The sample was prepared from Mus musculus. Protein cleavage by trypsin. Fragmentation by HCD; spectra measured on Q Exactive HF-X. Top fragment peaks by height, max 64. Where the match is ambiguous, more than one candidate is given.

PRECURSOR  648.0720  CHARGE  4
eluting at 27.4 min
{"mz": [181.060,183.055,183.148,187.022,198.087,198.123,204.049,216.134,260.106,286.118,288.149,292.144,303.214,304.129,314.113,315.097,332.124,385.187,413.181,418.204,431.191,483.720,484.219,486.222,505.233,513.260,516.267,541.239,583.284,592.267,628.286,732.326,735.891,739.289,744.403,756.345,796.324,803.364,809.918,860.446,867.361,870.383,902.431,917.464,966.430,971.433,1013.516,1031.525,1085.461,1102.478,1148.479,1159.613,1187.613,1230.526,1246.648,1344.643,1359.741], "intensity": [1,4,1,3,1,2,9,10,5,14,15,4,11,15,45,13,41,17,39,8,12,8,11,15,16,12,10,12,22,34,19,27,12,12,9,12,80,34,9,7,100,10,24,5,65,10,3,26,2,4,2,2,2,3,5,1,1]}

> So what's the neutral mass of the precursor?
Applying (m/z − 1.00728) × 4 yields 2588.259 Da.

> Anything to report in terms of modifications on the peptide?
The answer is no.

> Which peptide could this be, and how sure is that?
1. RMPQDQNTMQISKPLTHPHSDK 99%

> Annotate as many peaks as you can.
b(2) (288.149), y(5)++ (292.144), y(4) (486.222), b(4) (513.260), y(9)++ (516.267), y(5) (583.284), b(5) (628.286), y(13)-NH3++ (735.891), y(13)++ (744.403), b(6) (756.345), y(14)++ (809.918), y(15)++ (860.446), b(7) (870.383), y(16)++ (917.464), b(8) (971.433), y(9)-H2O (1013.516), y(9) (1031.525), b(9)-NH3 (1085.461), b(9) (1102.478), y(10) (1159.613), b(10) (1230.526), y(11) (1246.648), y(12) (1359.741)